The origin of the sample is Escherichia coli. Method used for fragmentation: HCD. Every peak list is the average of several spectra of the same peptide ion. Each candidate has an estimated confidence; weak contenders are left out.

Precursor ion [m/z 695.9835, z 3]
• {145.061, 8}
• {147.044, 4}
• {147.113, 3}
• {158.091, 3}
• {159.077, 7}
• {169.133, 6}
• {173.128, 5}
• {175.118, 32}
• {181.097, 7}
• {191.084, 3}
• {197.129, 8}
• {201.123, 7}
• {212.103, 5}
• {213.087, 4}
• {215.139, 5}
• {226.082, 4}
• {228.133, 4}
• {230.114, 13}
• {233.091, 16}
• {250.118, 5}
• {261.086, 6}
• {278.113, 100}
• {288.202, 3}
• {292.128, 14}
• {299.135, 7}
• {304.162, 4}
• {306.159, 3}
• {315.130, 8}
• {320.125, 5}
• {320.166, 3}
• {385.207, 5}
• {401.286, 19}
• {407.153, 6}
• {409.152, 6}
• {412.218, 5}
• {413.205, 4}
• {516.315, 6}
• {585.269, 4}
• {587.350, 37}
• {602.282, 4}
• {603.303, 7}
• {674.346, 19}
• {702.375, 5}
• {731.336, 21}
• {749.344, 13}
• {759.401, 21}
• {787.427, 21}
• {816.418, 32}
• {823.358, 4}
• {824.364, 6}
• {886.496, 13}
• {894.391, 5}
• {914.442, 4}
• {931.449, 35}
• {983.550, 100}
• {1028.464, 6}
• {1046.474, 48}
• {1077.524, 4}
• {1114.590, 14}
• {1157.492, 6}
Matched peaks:
y1 +R: 175.118
y2 +L: 288.202
y3 +L: 401.286
y4 +D: 516.315
y5 +A: 587.350
y6 +D: 702.375
y7 +G: 759.401
y8 +G: 816.418
y9 +N(deam): 931.449
y10 +D: 1046.474
b2 +QT: 230.114
b6: 602.282
b7 +F: 749.344
y1-NH3: 158.091
y10-H2O: 1028.464
y11-NH3: 1157.492
b2-H2O: 212.103
b2-NH3: 213.087
b3-H2O: 299.135
b4-H2O: 412.218
b4-NH3: 413.205
b7-H2O: 731.336
b8-H2O: 894.391
internal SL-CO: 173.128
internal SL: 201.123
internal YQ: 292.128
internal N(deam)GF: 320.125
internal YQD: 407.153
Rank 1: QTSLN(deam)GFYQDN(deam)GGDADLLR (confidence 99%)
Modifications: deamidation on N5 and deamidation on N11
Elemental formula: C88H132N24O35
Backbone bonds with an ion: 13 of 18
Residues whose order the peaks leave open: Q1-T2, S3-G6, Y8-Q9